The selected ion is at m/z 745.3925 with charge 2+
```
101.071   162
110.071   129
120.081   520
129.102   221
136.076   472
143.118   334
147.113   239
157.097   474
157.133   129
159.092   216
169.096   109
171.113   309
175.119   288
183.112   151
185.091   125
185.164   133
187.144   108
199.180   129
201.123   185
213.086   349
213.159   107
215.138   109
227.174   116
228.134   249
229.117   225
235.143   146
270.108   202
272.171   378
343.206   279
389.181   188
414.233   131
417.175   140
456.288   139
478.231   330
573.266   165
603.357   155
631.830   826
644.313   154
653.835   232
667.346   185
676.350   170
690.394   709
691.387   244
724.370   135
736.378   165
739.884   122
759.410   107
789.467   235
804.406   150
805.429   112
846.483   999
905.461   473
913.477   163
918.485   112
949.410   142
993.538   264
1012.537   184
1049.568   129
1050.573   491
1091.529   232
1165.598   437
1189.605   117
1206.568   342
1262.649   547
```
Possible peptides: {"VGAPDGFGVSFLAPR": 0.99}
Modifications: none; Molecular formula: C69H104N18O19; Share of listed intensity explained: 55%; Residues the ladder does not order: V1-G2
Annotated peaks:
```
101.071   162 (n/a)
110.071   129 (n/a)
120.081   520 (F immonium)
129.102   221 (a2+)
136.076   472 (n/a)
143.118   334 (n/a)
147.113   239 (n/a)
157.097   474 (b2+)
157.133   129 (n/a)
159.092   216 (n/a)
169.096   109 (internal-AP)
171.113   309 (n/a)
175.119   288 (y1+)
183.112   151 (n/a)
185.091   125 (internal-PD-CO)
185.164   133 (n/a)
187.144   108 (n/a)
199.180   129 (n/a)
201.123   185 (n/a)
213.086   349 (internal-PD)
213.159   107 (n/a)
215.138   109 (n/a)
227.174   116 (n/a)
228.134   249 (b3+)
229.117   225 (n/a)
235.143   146 (n/a)
270.108   202 (internal-PDG)
272.171   378 (y2+)
343.206   279 (y3+)
389.181   188 (n/a)
414.233   131 (n/a)
417.175   140 (internal-PDGF)
456.288   139 (y4+)
478.231   330 (n/a)
573.266   165 (internal-PDGFGV)
603.357   155 (y5+)
631.830   826 (y12++)
644.313   154 (b7+)
653.835   232 (n/a)
667.346   185 (y13++)
676.350   170 (n/a)
690.394   709 (y6+)
691.387   244 (n/a)
724.370   135 (n/a)
736.378   165 (precursor-H2O++)
739.884   122 (n/a)
759.410   107 (n/a)
789.467   235 (y7+)
804.406   150 (n/a)
805.429   112 (n/a)
846.483   999 (y8+)
905.461   473 (n/a)
913.477   163 (n/a)
918.485   112 (n/a)
949.410   142 (n/a)
993.538   264 (y9+)
1012.537   184 (n/a)
1049.568   129 (n/a)
1050.573   491 (y10+)
1091.529   232 (n/a)
1165.598   437 (y11+)
1189.605   117 (n/a)
1206.568   342 (n/a)
1262.649   547 (y12+)
```

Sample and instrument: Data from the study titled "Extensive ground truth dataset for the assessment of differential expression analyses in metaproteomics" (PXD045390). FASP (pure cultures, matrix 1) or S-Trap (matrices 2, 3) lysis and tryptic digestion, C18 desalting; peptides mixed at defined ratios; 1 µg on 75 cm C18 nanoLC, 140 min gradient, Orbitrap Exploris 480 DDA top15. Digestion enzyme: trypsin. The measurements used Orbitrap Exploris 480 as the mass spectrometer and HCD for fragmentation.